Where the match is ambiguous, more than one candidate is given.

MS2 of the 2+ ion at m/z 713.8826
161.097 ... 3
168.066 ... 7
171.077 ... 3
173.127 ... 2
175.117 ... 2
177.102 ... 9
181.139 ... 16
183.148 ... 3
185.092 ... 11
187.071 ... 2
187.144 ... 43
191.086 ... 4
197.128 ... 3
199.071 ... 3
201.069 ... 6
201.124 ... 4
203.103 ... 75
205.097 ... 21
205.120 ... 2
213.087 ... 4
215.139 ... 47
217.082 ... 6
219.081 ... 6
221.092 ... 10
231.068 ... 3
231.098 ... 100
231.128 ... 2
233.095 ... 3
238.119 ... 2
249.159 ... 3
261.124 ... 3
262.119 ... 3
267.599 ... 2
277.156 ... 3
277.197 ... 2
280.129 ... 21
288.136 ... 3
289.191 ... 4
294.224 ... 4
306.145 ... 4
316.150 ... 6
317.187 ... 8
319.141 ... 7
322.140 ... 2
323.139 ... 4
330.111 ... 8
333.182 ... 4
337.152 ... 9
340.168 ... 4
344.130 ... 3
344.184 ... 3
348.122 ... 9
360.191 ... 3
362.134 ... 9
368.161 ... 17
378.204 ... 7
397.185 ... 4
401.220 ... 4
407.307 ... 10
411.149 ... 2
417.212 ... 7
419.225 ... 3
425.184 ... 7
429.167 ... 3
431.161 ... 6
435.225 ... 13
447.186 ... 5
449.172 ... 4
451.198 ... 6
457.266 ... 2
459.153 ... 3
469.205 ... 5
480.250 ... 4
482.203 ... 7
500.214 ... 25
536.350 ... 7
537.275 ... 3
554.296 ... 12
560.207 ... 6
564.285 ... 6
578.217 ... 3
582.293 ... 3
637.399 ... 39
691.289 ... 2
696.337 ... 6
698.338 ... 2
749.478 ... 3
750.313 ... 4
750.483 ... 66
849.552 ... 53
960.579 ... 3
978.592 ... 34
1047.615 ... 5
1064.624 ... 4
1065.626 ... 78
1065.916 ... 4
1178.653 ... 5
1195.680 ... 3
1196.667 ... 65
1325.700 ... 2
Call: TEMSEVLTEILR(+6.02)
Confidence: very high
Alternative assignments: nothing close
Formula: C54[13C]6H105N15O22S
Matched intensity: 68%
Bonds covered: 11 of 11
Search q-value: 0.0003
Protein match: Mitochondrial import inner membrane translocase subunit TIM44 (TIMM44, O43615)
Protein positions: 294-305
Precursor neutral mass: 1425.751 Da
Residues whose order the peaks leave open: none
Interpreted peaks: y1 181.139; int(LT-CO) 187.144; int(MS-CO) 191.086; int(LT-H2O) 197.128; int(SE-H2O) 199.071; int(MS-H2O) 201.069; a2 203.103; b2-H2O 213.087; int(LT) 215.139; int(SE) 217.082; int(MS) 219.081; b2 231.098; y2-NH3 277.197; y2 294.224; int(SEV) 316.150; int(EMS-H2O) 330.111; b3-H2O 344.130; int(LTE) 344.184; int(EMS) 348.122; b3 362.134; y3 407.307; b4-H2O 431.161; b4 449.172; int(LTEI) 457.266; y4 536.350; b5-H2O 560.207; b5 578.217; y5 637.399; y6 750.483; y7 849.552; y8-H2O 960.579; y8 978.592; y9-H2O 1047.615; y9 1065.626; y10-H2O 1178.653; y10 1196.667; y11 1325.700

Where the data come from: This one is from Homo sapiens. SILAC HAP1 lysates (RIPA, 500 mM NaCl, sonication) pooled 1:1:1, acetone precipitated, trypsin digested; diGly antibody or TiO2 enrichment, SCX fractionation, StageTips; nanoLC C18 55 cm, DDA top15 HCD on Orbitrap. The sample: strain: HAP1; material: cells; dose: 5 µM; time: 4 hours; extract: diGly (ubiquitin remnant) peptide enrichment. Cleavage enzyme: trypsin. MS/MS on Q Exactive Plus, fragmentation by HCD.